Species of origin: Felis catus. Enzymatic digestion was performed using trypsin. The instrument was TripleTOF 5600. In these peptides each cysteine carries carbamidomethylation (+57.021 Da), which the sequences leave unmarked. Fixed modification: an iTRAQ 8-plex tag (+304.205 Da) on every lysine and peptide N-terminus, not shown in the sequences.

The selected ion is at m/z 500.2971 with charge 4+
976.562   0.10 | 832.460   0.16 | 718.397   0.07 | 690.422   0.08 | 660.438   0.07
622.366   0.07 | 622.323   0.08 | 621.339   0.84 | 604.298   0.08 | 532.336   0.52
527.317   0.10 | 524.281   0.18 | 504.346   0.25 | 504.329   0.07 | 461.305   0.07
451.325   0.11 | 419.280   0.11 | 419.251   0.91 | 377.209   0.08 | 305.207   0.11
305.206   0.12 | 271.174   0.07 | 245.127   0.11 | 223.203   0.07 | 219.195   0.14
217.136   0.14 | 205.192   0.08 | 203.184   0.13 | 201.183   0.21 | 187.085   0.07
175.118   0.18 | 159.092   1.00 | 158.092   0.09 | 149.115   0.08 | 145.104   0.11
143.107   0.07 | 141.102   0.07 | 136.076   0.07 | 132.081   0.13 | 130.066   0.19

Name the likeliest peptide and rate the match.
NLWNLKPFTTR (very high, 99%)

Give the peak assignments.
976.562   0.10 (?) | 832.460   0.16 (b4) | 718.397   0.07 (?) | 690.422   0.08 (a3) | 660.438   0.07 (?)
622.366   0.07 (?) | 622.323   0.08 (?) | 621.339   0.84 (y5) | 604.298   0.08 (y5-17) | 532.336   0.52 (b2)
527.317   0.10 (y6^2+) | 524.281   0.18 (y4) | 504.346   0.25 (a2) | 504.329   0.07 (?) | 461.305   0.07 (?)
451.325   0.11 (?) | 419.280   0.11 (?) | 419.251   0.91 (b1) | 377.209   0.08 (y3) | 305.207   0.11 (?)
305.206   0.12 (?) | 271.174   0.07 (?) | 245.127   0.11 (internal PF) | 223.203   0.07 (?) | 219.195   0.14 (?)
217.136   0.14 (?) | 205.192   0.08 (?) | 203.184   0.13 (?) | 201.183   0.21 (?) | 187.085   0.07 (?)
175.118   0.18 (y1) | 159.092   1.00 (imm. W) | 158.092   0.09 (y1-17) | 149.115   0.08 (?) | 145.104   0.11 (?)
143.107   0.07 (?) | 141.102   0.07 (?) | 136.076   0.07 (?) | 132.081   0.13 (?) | 130.066   0.19 (?)

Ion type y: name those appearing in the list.
y1, y3, y4, y5 and y6.

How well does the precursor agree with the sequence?
The mass error is -3.9 ppm, as the calculated m/z is 500.2991.